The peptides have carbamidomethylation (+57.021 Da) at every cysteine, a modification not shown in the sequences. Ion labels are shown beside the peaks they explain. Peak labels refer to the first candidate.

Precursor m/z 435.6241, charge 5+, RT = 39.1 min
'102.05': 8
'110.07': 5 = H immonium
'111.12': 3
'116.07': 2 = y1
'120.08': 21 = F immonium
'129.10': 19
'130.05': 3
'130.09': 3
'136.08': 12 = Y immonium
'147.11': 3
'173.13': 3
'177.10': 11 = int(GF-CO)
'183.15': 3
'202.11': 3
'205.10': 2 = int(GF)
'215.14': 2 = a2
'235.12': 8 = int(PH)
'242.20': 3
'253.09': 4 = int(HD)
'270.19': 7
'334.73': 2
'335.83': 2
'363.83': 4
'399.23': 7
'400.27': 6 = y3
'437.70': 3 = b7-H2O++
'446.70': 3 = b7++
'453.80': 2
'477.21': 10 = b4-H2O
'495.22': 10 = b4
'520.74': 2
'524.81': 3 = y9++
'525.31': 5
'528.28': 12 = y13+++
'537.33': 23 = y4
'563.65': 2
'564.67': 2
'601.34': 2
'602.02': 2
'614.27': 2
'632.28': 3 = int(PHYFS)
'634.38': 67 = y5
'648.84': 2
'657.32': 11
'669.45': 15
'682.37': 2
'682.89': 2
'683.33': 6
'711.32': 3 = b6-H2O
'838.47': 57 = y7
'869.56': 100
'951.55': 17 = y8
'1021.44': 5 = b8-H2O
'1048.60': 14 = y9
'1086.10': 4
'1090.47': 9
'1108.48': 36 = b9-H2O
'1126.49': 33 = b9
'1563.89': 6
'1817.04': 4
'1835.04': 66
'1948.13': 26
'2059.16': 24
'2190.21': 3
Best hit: ELHDPHYFSPIGFPHKRP
Conf.: 99%
Runners-up: none found
Chemical formula: C103H144N28O25
Matched intensity: 50%
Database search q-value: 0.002
Species: Mus musculus
Neutral mass: 2173.084 Da
Residues whose order the peaks leave open: E1-D4, H6-Y7, F8-S9, G12-F13, K16-R17

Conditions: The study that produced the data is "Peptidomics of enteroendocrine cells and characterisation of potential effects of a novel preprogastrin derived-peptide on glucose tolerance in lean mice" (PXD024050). Source organism: Mus musculus. Enzyme: none (no digestion step). Measurements were performed with Q Exactive as the instrument.